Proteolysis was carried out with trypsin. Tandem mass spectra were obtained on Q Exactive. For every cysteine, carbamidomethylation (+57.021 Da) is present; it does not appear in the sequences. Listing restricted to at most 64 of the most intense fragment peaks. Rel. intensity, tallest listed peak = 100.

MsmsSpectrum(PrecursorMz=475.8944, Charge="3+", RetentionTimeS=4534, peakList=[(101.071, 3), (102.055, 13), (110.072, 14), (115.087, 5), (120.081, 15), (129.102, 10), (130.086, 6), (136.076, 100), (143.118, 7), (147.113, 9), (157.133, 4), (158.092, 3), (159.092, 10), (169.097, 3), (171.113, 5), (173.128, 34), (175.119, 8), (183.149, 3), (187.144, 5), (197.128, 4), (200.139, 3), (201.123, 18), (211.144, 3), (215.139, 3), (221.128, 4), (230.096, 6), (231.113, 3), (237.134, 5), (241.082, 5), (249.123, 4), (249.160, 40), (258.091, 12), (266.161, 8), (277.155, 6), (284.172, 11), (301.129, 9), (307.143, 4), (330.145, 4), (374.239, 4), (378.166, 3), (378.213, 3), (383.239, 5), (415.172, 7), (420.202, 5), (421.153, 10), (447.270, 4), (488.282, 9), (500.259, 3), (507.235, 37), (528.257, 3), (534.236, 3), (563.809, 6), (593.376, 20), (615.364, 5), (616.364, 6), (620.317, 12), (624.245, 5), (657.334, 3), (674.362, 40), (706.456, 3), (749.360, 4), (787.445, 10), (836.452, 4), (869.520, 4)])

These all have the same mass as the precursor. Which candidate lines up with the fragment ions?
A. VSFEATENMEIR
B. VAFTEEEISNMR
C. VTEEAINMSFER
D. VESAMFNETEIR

B, sequence VAFTEEEISNMR. b and y ion matches: 1 for A, 6 for B, 2 for C and 1 for D.

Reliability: very high, 99%
Interpreted peaks: {"y4+": 507.235, "imm F": 120.081, "imm E": 102.055, "y5+": 620.317, "y1+": 175.119, "a2+": 143.118, "y3+": 420.202, "b2+": 171.113, "y6+": 749.360, "y1-NH3+": 158.092}